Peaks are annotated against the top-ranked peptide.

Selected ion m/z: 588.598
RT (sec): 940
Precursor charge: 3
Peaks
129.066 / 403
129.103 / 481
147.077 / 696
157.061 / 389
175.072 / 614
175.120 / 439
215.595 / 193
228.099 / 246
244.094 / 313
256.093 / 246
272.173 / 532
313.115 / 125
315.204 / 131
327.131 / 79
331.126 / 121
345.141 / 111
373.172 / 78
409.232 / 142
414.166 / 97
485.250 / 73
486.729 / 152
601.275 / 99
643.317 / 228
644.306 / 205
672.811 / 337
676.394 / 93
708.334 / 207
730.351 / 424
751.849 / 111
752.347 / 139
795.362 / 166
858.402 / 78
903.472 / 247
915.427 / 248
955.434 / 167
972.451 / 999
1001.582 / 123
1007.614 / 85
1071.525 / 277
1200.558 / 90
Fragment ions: 129.066 = int AG; 129.103 = y1-H2O; 147.077 = a2; 157.061 = b2-H2O; 175.072 = b2; 244.094 = b3-H2O; 331.126 = b4-H2O; 345.141 = int AGSE; 373.172 = int GSEV; 485.250 = y4; 486.729 = y10++; 643.317 = y6; 644.306 = y13++; 672.811 = y14++; 708.334 = y15++; 730.351 = y7; 751.849 = y16++; 752.347 = y16++ 13C; 795.362 = y17++; 858.402 = y8; 915.427 = y9; 955.434 = y10-NH3; 972.451 = y10; 1071.525 = y11; 1200.558 = y12
Proposed sequence: SSSSAGSEVGGQSTGSNHK
Estimated confidence: confident, 99%
Other contenders: none close
Modifications: none
Theoretical neutral mass: 1762.7718 Da
Explained intensity: 71%
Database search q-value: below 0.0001
From protein: Trinucleotide repeat-containing gene 6B protein (Tnrc6b, Q8BKI2)
Position in protein: 598-616
Residues whose order the peaks leave open: T14-G15, S16-K19

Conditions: Sample from Mus musculus. Sample conditions: material: nuclear extract; extract: GFP-trap immunoprecipitate. The peptides result from digestion with trypsin. Precursors were fragmented using HCD; instrument: Q Exactive HF-X.